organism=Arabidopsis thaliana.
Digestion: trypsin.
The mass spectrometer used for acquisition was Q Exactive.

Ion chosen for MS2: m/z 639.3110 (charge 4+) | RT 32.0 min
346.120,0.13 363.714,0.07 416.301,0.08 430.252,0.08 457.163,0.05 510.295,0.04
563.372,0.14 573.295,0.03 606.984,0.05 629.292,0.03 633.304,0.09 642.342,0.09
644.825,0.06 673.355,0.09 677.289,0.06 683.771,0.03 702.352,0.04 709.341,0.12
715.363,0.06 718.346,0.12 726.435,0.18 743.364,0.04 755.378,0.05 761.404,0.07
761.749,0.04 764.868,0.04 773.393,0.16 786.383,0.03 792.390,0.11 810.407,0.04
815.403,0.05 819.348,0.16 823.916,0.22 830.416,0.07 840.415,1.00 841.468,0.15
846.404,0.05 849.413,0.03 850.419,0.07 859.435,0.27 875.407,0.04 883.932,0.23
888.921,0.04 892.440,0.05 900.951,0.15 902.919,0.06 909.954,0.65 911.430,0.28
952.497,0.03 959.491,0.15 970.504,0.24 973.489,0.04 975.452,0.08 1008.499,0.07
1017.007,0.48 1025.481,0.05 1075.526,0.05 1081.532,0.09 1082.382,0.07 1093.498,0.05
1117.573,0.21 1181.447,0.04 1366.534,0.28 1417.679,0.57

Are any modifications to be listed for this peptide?
None to report.

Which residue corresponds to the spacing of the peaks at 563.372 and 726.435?
The gap is 163.063, which matches tyrosine (Y), residue mass 163.063.

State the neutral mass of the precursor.
2553.215 Da, which is the difference m/z − 1.00728 multiplied by 4.

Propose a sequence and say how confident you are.
YQTEDVTATKGNEFEDYFLKR
Match probability: 99%

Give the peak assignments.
{"y3": 416.30, "y4": 563.37, "y5": 726.44, "y5^2": 363.71, "y6": 841.47, "y7": 970.50, "y8": 1117.57, "y11": 1417.68, "y11^2": 709.34, "y12^2": 773.39, "y13^2": 823.92, "y14^2": 859.44, "y14^3": 573.30, "y15^2": 909.95, "y15^3": 606.98, "y16^2": 959.49, "y17^2": 1017.01, "y18^2": 1081.53, "y7-18": 952.50, "y12-17^2": 764.87, "y13-17^2": 815.40, "y14-18^2": 850.42, "y15-18^2": 900.95, "y17-17^2": 1008.50, "b7-18": 819.35}

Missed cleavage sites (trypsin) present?
2 (after K10 and K20).

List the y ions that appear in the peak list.
y3, y4, y5, y6, y7, y8, y11, y12, y13, y14, y15, y16, y17 and y18.